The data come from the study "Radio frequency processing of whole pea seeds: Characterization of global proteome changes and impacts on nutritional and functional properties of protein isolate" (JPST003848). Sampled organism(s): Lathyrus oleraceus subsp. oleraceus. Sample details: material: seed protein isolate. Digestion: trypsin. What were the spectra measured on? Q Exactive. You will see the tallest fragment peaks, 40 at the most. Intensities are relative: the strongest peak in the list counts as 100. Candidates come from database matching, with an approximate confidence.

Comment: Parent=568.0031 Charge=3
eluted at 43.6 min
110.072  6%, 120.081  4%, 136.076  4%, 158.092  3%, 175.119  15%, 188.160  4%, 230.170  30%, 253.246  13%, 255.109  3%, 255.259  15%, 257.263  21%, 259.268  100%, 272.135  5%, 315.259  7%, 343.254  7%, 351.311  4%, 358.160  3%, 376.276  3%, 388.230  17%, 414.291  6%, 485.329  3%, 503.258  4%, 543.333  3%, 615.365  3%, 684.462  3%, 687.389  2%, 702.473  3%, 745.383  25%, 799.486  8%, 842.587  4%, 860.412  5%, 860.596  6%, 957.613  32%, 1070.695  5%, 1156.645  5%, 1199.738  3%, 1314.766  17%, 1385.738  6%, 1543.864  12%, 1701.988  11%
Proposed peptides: {"(tmt)-LAAK(tmt)DLEDVNR": 0.99}
Precursor error: +2.8 ppm; Intensity explained: 48%; Backbone bonds with an ion: 9 of 10; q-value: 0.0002; Protein: Late embryogenesis abundant protein ECP63-like domain-containing protein (KIW84_031478, A0A9D4XRX4); Protein's organism: Pisum sativum; Precursor neutral mass: 1700.987 Da; Stretches of unproven order: V9-N10
Ion assignments:
y1-NH3: 158.092
y1: 175.119
whole tag: 230.170
y2-NH3: 272.135
a1: 315.259
b1: 343.254
internal DLE: 358.160
y3: 388.230
b2: 414.291
b3: 485.329
y4: 503.258
internal AAK(tmt)D: 615.365
y6: 745.383
b4: 842.587
y7: 860.412
b5: 957.613
b6: 1070.695
b7: 1199.738
b8: 1314.766
p: 1701.988